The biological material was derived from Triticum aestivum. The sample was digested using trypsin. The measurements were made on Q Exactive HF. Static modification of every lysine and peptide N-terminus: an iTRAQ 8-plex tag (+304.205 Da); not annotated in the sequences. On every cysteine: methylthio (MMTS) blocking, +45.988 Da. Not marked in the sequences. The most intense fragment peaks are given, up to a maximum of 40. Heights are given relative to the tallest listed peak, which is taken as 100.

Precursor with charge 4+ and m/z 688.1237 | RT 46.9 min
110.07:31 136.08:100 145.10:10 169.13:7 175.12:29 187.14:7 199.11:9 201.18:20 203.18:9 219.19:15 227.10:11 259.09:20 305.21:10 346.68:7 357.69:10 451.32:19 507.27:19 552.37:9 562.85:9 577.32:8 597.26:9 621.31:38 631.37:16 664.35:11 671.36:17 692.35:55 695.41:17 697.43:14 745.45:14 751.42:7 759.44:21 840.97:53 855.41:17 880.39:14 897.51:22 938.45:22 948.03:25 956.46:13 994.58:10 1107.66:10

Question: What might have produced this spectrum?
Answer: SDNAYTIYQQHLASRPVNVLR
Conf.: confident, 99%

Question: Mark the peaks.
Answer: y1 at 175.12; y6 at 697.43; y10 2+ at 562.85; y11 2+ at 631.37; y12 2+ at 695.41; y13 2+ at 759.44; y14 2+ at 840.97; y15 2+ at 897.51; y16 2+ at 948.03; b2 at 507.27; b3 at 621.31; b4 at 692.35; b5 at 855.41; b6 at 956.46; y9-NH3 at 994.58; y10-NH3 at 1107.66; b6-H2O at 938.45; a4 at 664.35; immonium H at 110.07; immonium Y at 136.08

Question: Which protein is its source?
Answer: glutamate synthase (ferredoxin) (FdGOGAT-B, A0A866W0J1), residues 907 to 927; number of other genes with the same peptide: 6.

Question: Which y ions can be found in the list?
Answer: y1, y6, y10, y11, y12, y13, y14, y15 and y16.

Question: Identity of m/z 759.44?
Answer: The peak at m/z 759.44 belongs to y13 2+, i.e. the last 13 residues (QQHLASRPVNVLR), charge 2+.